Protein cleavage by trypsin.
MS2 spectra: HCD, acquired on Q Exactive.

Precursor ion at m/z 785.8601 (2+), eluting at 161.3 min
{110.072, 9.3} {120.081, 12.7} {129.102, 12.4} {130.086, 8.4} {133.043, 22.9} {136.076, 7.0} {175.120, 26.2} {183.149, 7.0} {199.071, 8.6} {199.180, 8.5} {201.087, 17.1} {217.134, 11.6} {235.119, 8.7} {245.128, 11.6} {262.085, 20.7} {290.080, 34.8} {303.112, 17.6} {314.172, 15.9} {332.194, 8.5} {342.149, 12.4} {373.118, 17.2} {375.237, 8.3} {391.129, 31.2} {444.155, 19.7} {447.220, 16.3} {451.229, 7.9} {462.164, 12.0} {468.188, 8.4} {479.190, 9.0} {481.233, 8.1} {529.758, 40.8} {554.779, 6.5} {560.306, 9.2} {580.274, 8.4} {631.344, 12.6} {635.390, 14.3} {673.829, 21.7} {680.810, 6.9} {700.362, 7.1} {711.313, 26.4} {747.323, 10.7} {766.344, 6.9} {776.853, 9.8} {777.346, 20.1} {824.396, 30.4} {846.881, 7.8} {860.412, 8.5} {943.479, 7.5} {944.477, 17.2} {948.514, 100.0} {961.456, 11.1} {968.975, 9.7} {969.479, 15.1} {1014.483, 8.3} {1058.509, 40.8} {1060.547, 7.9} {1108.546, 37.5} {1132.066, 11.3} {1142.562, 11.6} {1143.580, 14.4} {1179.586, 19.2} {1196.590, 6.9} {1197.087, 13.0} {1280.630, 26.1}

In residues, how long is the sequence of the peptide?
Its length is 13 residues.

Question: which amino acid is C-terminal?
Arginine (R)

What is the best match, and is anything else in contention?
(-17.03)-QVMGNPHLMEFER
How sure: 99%
Other candidates: none

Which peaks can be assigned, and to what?
110.072 imm. H, 120.081 imm. F, 175.120 y1, 303.112 MGN internal, 342.149 b3, 451.229 y3, 481.233 y7 2+, 529.758 y8 2+, 580.274 y4, 680.810 y11 2+, 711.313 y5, 747.323 b7, 776.853 precursor-H2O 2+, 777.346 precursor-NH3 2+, 824.396 y6, 860.412 b8, 961.456 y7, 1058.509 y8

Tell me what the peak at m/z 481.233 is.
m/z: 481.233 | Ion: y7 2+ | Description: the last 7 residues (HLMEFER), charge 2+

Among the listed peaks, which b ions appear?
b3, b7 and b8.